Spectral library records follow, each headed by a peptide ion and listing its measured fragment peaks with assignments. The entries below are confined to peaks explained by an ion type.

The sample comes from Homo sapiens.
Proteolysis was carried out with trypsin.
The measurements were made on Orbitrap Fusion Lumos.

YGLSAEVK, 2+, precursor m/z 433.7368
```
129.1030 (I=9) <y1-H2O>
130.0866 (I=4) <y1-NH3>
131.0818 (I=1) <int SA-CO>
136.0762 (I=100) <imm. Y>
143.1185 (I=3) <int GL-CO>
147.1130 (I=9) <y1>
159.0763 (I=2) <int SA>
171.1131 (I=2) <int GL>
173.1300 (I=2) <int LS-CO>
193.0981 (I=8) <a2>
201.0879 (I=2) <int AE>
201.1237 (I=2) <int LS>
221.0931 (I=16) <b2>
228.1693 (I=2) <y2-H2O>
246.1817 (I=13) <y2>
258.1448 (I=2) <y5-H2O++>
288.1206 (I=9) <int SAE>
300.1552 (I=1) <int AEV>
329.1822 (I=1) <int GLSA>
357.2141 (I=4) <y3-H2O>
375.2256 (I=3) <y3>
387.1891 (I=3) <int SAEV>
401.2035 (I=2) <int LSAE>
446.2618 (I=6) <y4>
533.2948 (I=25) <y5>
628.3660 (I=1) <y6-H2O>
646.3790 (I=15) <y6>
685.3864 (I=1) <y7-H2O>
703.4005 (I=43) <y7>
```
Match probability: 0.99